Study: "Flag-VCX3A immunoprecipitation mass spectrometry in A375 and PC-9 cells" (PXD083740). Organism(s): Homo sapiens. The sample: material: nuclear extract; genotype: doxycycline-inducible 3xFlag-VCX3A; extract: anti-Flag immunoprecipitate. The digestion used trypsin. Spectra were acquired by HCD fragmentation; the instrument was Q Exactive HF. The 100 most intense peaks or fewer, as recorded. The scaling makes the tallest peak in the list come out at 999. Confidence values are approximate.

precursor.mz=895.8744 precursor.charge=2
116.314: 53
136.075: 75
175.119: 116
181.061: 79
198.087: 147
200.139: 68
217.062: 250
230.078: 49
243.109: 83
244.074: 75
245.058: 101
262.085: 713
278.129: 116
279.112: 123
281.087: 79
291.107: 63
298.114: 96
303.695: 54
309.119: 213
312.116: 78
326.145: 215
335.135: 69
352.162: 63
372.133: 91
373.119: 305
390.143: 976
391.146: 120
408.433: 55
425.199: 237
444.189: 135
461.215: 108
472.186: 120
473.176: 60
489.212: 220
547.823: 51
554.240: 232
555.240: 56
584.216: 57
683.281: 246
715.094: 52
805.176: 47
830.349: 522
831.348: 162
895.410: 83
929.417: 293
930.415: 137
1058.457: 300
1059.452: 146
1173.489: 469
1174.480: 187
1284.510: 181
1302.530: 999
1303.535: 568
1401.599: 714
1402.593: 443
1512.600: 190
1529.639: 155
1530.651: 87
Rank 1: M[+15.9949]NQVEDEVFEEFCR
How sure: 99%
PTMs: oxidation on M1
Error: +3.1 ppm
Bonds covered: 12 of 13
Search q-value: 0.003
Protein match: Structural maintenance of chromosomes protein 1A (SMC1A, Q14683)
Residues: 769-782
Species: Homo sapiens
Precursor neutral mass: 1789.734 Da
Residues whose order the peaks leave open: M1-N2
Annotated peaks: y1 175.119; b2-CH4SO 198.087; internal NQ 243.109; b2-H2O 244.074; b2-NH3 245.058; b2 262.085; y2 278.129; b3-CH4SO 326.145; b3-H2O 372.133; b3-NH3 373.119; b3 390.143; b3 13C 391.146; y3 425.199; a4 461.215; b4-NH3 472.186; b4 489.212; y4 554.240; y4 13C 555.240; y5 683.281; y6 830.349; y6 13C 831.348; y7 929.417; y7 13C 930.415; y8 1058.457; y8 13C 1059.452; y9 1173.489; y10-H2O 1284.510; y10 1302.530; y10 13C 1303.535; y11 1401.599; y11 13C 1402.593